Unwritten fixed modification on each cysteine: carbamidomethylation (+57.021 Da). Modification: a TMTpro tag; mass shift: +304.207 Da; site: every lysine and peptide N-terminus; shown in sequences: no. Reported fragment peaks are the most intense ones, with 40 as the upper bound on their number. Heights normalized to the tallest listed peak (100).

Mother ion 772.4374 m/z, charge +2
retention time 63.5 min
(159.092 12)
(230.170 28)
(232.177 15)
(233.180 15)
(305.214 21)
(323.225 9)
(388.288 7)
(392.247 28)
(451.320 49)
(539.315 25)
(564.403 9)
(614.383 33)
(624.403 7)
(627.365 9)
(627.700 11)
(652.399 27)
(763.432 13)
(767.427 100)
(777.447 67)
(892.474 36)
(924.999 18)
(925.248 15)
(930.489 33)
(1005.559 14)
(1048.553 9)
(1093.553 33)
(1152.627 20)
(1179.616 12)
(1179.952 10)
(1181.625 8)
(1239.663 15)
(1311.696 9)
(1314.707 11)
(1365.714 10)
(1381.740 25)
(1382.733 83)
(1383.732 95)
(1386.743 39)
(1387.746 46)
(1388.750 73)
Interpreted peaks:
mz,ion
305.214,cleaved tag
392.247,b1
451.320,y1
539.315,b2
614.383,y2
624.403,a3
652.399,b3
763.432,p-H2O++
767.427,b4
777.447,y3
892.474,y4
930.489,b5
1005.559,y5
1093.553,b6
1152.627,y6
Possible sequences:
- SFIDYYK 99%
Mods: only the fixed ones
Theoretical neutral mass: 1542.8579 Da
Precursor error: +1.5 ppm
Matched intensity: 46%
Bond coverage: 6 of 6
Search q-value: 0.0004
Taxon: Mus musculus
Precursor neutral mass: 1542.860 Da
Termini: one end was not made by the enzyme
Order not fixed by the main ion series: none

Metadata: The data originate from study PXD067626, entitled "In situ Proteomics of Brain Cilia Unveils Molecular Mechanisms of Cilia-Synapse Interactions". The sample derives from Mus musculus. The sample: extract: streptavidin-enriched biotinylated proteins; fraction: fraction 9. For digestion, trypsin was used. Precursor fragmentation: HCD.